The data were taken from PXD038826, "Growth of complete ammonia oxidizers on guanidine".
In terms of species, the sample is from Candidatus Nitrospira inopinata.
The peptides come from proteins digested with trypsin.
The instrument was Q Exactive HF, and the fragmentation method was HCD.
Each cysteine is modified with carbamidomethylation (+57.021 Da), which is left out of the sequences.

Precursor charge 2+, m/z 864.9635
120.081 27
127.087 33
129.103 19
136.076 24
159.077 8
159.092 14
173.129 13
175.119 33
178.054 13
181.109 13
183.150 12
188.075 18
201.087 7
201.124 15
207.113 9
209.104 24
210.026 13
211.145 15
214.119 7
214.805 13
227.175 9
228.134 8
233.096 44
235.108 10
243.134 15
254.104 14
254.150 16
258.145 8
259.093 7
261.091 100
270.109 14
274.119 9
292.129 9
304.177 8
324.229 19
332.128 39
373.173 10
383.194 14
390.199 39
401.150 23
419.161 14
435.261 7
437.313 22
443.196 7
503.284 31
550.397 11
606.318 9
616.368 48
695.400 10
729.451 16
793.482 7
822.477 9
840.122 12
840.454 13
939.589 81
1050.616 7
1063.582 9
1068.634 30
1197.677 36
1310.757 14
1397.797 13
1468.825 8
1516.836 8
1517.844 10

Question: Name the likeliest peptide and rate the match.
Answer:
- MEASLEEPLILINEK (prob. 99%)

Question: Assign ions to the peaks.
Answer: y1-H2O (129.103) | internal-AS (159.077) | internal-SL-CO (173.129) | internal-PL-CO (183.150) | internal-EA (201.087) | internal-SL (201.124) | internal-PL (211.145) | internal-LI (227.175) | internal-IN (228.134) | a2 (233.096) | internal-LE (243.134) | y2-H2O (258.145) | internal-EE (259.093) | b2 (261.091) | internal-PLI (324.229) | b3 (332.128) | y3-NH3 (373.173) | y3 (390.199) | b4-H2O (401.150) | b4 (419.161) | internal-PLIL (437.313) | y4 (503.284) | internal-PLILI (550.397) | y5 (616.368) | y6 (729.451) | y8 (939.589) | y9-H2O (1050.616) | y9 (1068.634) | y10 (1197.677) | y11 (1310.757) | y12 (1397.797) | y13 (1468.825)

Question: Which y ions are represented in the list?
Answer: y3, y4, y5, y6, y8, y9, y10, y11, y12 and y13.

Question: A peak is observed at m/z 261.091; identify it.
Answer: m/z 261.091 is due to b2, that is, the first 2 residues (ME), charge 1+.